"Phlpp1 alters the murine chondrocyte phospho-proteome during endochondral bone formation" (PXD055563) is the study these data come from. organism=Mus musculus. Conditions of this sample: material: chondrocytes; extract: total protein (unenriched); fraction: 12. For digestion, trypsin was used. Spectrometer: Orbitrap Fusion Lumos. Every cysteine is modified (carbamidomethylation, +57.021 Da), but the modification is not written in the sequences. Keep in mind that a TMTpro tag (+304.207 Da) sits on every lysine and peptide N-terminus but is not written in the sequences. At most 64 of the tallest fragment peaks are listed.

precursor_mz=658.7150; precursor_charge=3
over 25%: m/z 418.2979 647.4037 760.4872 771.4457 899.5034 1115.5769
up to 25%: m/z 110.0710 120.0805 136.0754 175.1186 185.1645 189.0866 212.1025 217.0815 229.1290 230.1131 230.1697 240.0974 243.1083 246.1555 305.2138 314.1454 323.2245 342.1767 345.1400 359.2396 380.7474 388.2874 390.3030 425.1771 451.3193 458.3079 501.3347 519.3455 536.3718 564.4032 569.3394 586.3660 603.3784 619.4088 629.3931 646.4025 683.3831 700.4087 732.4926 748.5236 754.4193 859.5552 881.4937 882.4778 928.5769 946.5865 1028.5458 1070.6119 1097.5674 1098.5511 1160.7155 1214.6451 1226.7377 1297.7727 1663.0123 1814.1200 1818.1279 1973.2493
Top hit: ITQLVSEQANQVLAR, 99%
PTMs: only the fixed ones; Elemental formula: C79[13C]7H149N23[15N]2O27; Calculated monoisotopic mass: 1973.1230 Da; Explained intensity: 81%; Backbone bonds with an ion: 14 of 14; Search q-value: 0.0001; From protein: Kinesin-like protein KIF21A (Kif21a, Q9QXL2); Location: 453-467; Species: Mus musculus; Precursor neutral mass: 1973.123 Da; Order taken from the database: none
What each peak is: 175.1186 [y1], 246.1555 [y2], 359.2396 [y3], 458.3079 [y4], 586.3660 [y5], 700.4087 [y6], 771.4457 [y7], 899.5034 [y8], 1028.5458 [y9], 1115.5769 [y10], 1214.6451 [y11], 418.2979 [b1], 519.3455 [b2], 647.4037 [b3], 760.4872 [b4], 859.5552 [b5], 946.5865 [b6], 229.1290 [y2-NH3], 569.3394 [y5-NH3], 683.3831 [y6-NH3], 754.4193 [y7-NH3], 882.4778 [y8-NH3], 1097.5674 [y10-H2O], 1098.5511 [y10-NH3], 501.3347 [b2-H2O], 629.3931 [b3-H2O], 928.5769 [b6-H2O], 390.3030 [a1], 619.4088 [a3], 732.4926 [a4], 189.0866 [SE-CO internal], 212.1025 [TQ-H2O internal], 217.0815 [SE internal], 230.1131 [TQ internal], 243.1083 [NQ internal], 314.1454 [QAN internal], 342.1767 [NQV internal], 345.1400 [SEQ internal], 305.2138 [whole tag]